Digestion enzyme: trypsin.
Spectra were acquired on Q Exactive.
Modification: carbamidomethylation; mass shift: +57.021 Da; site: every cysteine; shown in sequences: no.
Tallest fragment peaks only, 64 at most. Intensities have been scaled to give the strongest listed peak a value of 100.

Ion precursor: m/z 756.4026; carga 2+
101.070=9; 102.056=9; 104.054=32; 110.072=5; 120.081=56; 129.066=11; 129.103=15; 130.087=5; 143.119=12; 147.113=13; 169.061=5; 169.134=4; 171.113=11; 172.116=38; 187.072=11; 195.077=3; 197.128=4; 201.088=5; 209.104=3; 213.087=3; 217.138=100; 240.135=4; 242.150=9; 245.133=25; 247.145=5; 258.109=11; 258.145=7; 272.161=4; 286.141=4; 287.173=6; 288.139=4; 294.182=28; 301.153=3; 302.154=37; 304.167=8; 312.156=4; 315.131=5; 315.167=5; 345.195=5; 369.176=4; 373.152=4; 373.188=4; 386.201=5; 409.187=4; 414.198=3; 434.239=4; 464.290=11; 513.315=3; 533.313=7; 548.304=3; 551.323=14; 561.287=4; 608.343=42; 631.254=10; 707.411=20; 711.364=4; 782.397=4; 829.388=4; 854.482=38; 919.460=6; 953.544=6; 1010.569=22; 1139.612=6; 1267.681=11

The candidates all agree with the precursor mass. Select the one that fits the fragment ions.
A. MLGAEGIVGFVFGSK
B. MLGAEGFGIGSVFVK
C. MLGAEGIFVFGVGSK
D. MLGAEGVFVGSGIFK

Result: D, MLGAEGVFVGSGIFK. b and y ions matched to peaks: 8 for A, 8 for B, 8 for C and 14 for D.

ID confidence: very high
Peak annotations: immonium E at 102.056; immonium M at 104.054; immonium F at 120.081; internal-GA at 129.066; y1-H2O at 129.103; y1-NH3 at 130.087; internal-LG-CO at 143.119; y1 at 147.113; internal-EG-H2O at 169.061; internal-LG at 171.113; internal-EG at 187.072; internal-AE at 201.088; a2 at 217.138; internal-SGI-H2O at 240.135; internal-LGA at 242.150; b2 at 245.133; internal-VF at 247.145; internal-GAE at 258.109; internal-SGI at 258.145; internal-EGV at 286.141; y2 at 294.182; internal-VGSG at 301.153; b3 at 302.154; internal-GVF at 304.167; internal-GAEG at 315.131; internal-GSGI at 315.167; a4 at 345.195; b4 at 373.188; y4 at 464.290; y5-H2O at 533.313; y5 at 551.323; y6 at 608.343; y7 at 707.411; y8 at 854.482; y9 at 953.544; y10 at 1010.569; y11 at 1139.612; y13 at 1267.681